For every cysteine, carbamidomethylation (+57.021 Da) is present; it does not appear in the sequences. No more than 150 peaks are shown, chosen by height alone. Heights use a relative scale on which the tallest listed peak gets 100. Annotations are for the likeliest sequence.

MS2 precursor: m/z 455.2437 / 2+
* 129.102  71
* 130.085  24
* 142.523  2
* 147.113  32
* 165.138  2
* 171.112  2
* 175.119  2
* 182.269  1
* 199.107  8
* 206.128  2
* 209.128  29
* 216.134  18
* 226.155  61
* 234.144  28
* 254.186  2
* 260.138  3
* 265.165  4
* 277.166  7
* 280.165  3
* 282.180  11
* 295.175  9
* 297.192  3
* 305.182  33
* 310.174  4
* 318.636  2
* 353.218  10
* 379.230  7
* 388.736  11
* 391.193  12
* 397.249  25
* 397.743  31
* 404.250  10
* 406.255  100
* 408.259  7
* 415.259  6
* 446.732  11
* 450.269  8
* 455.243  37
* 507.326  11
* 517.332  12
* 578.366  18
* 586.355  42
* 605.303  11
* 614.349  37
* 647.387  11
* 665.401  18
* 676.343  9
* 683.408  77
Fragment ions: 147.113: y1, 234.144: y2, 305.182: y3, 404.250: y4, 517.332: y5, 391.193: y7(2+), 226.155: b2, 605.303: b5, 676.343: b6, 129.102: y1-H2O, 130.085: y1-NH3, 216.134: y2-H2O, 586.355: y6-H3PO4, 683.408: y7-H3PO4, 209.128: b2-NH3, 295.175: b3-H3PO4, 408.259: b4-H3PO4, 507.326: b5-H3PO4, 578.366: b6-H3PO4, 665.401: b7-H3PO4, 406.255: precursor-H3PO4(2+), 446.732: precursor-NH3(2+), 455.243: precursor(2+), 171.112: int VA
Ranked matches:
- KPS[Phospho]LVASK | 99%
Modifications: phosphorylation on S3; Elemental formula: C37H69N10O14P; Theoretical neutral mass: 908.4732 Da; Explained intensity: 77%; Bond coverage: 7 of 7; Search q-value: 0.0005; Protein match: cAMP-regulated phosphoprotein 19 (ARPP19, P56211); Residues: 102-109; Species: Homo sapiens; Precursor neutral mass: 908.473 Da; Residues whose order the peaks leave open: none

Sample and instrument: Biological source: Homo sapiens. Proteomic and phosphoproteomic profiling of a panel of AML, esophageal and hepatocellular carcinoma cell lines, each grown in three independent cultures, to train a machine learning model that ranks anti-cancer drugs by efficacy. Runs are basal profiles without drug treatment. The sample: material: cancer cell line. The digest was prepared with trypsin. Instrument for these spectra: Q Exactive Plus.